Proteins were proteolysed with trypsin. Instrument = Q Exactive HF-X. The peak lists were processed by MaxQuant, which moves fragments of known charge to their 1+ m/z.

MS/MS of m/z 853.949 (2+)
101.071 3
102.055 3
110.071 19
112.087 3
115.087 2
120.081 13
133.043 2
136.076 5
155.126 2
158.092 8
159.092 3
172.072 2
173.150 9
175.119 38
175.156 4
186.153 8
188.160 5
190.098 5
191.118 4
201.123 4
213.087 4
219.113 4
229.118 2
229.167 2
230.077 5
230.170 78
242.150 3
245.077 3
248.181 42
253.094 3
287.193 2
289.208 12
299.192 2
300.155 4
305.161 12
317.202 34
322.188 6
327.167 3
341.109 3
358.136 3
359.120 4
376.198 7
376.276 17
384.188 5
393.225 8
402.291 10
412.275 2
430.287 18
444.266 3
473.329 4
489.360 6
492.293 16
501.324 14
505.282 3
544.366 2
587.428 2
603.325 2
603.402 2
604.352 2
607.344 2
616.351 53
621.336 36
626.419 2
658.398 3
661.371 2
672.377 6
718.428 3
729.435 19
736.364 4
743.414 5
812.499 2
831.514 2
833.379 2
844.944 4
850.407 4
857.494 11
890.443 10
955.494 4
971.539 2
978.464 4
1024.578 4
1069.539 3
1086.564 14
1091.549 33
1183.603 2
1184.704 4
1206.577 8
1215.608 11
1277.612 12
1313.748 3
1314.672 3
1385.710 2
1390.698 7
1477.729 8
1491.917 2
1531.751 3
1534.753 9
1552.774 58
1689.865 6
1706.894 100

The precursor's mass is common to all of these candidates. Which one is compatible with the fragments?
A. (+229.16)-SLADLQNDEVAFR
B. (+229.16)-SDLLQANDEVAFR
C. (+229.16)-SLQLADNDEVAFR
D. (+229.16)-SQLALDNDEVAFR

Final answer: A, (+229.16)-SLADLQNDEVAFR.

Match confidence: almost certain
Labelled peaks: 101.071 immonium Q | 102.055 immonium E | 112.087 immonium R-NH3 | 120.081 immonium F | 158.092 y1-NH3 | 175.119 y1 | 191.118 internal AF-CO | 201.123 internal DL-CO | 219.113 internal AF | 229.118 internal DL | 230.077 internal ND | 230.170 cleaved tag | 242.150 internal LQ | 245.077 internal DE | 289.208 a1 | 300.155 internal LAD | 305.161 y2-NH3 | 317.202 b1 | 322.188 y2 | 341.109 internal NDE-H2O | 358.136 internal QND | 359.120 internal NDE | 376.198 y3-NH3 | 393.225 y3 | 402.291 a2 | 412.275 b2-H2O | 430.287 b2 | 473.329 a3 | 492.293 y4 | 501.324 b3 | 603.325 y5-H2O | 616.351 b4 | 621.336 y5 | 729.435 b5 | 736.364 y6 | 833.379 y7-NH3 | 844.944 parent-H2O++ | 850.407 y7 | 857.494 b6 | 971.539 b7 | 978.464 y8 | 1069.539 b8-NH3 | 1086.564 b8 | 1091.549 y9 | 1206.577 y10 | 1215.608 b9 | 1277.612 y11 | 1314.672 b10 | 1385.710 b11 | 1390.698 y12 | 1706.894 parent